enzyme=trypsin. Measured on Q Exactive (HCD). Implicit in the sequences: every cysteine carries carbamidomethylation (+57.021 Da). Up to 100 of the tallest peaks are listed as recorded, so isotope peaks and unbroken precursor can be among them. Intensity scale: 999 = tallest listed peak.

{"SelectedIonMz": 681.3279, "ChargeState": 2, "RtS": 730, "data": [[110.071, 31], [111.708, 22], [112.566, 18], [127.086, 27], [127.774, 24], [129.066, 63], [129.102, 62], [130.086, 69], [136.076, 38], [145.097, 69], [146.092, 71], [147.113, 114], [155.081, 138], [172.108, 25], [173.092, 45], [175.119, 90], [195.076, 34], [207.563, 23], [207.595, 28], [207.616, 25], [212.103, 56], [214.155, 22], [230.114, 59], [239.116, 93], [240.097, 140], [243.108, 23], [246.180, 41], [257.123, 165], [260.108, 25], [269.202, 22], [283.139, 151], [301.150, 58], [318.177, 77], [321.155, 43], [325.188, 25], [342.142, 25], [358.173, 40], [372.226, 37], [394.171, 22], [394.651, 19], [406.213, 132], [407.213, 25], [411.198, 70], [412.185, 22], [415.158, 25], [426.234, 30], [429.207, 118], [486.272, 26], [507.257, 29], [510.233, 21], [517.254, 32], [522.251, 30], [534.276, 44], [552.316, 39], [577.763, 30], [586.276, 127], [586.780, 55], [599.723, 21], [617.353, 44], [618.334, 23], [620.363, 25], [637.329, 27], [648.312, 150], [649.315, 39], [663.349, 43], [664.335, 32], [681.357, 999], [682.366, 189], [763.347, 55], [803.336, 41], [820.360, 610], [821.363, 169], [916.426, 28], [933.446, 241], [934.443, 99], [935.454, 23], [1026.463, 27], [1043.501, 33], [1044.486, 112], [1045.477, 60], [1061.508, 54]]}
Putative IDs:
* ATQQIGDNQCVK (0.99)
Modifications: only the fixed ones; Calculated monoisotopic mass: 1360.6405 Da; Explained intensity: 56%; Cleavages seen: 10 of 11; Precursor neutral mass: 1360.641 Da; Order not shown by the fragments: A1-T2
Identified fragments:
m/z 147.11: y1
m/z 246.18: y2
m/z 406.21: y3
m/z 534.28: y4
m/z 648.31: y5
m/z 763.35: y6
m/z 820.36: y7
m/z 933.45: y8
m/z 1061.51: y9
m/z 173.09: b2
m/z 301.15: b3
m/z 429.21: b4
m/z 129.10: y1-H2O
m/z 130.09: y1-NH3
m/z 803.34: y7-NH3
m/z 916.43: y8-NH3
m/z 1043.50: y9-H2O
m/z 1044.49: y9-NH3
m/z 522.25: y9-H2O 2+
m/z 586.28: y10-H2O 2+
m/z 155.08: b2-H2O
m/z 283.14: b3-H2O
m/z 411.20: b4-H2O
m/z 412.19: b4-NH3
m/z 145.10: a2
m/z 212.10: int. TQ-H2O
m/z 230.11: int. TQ
m/z 243.11: int. NQ
m/z 257.12: int. QQ
m/z 260.11: int. CV
m/z 358.17: int. TQQ
m/z 415.16: int. GDNQ
m/z 407.21: y3 isotope
m/z 586.78: y10-H2O 2+ isotope
m/z 649.32: y5 isotope
m/z 821.36: y7 isotope
m/z 934.44: y8 isotope
m/z 935.45: y8 2nd isotope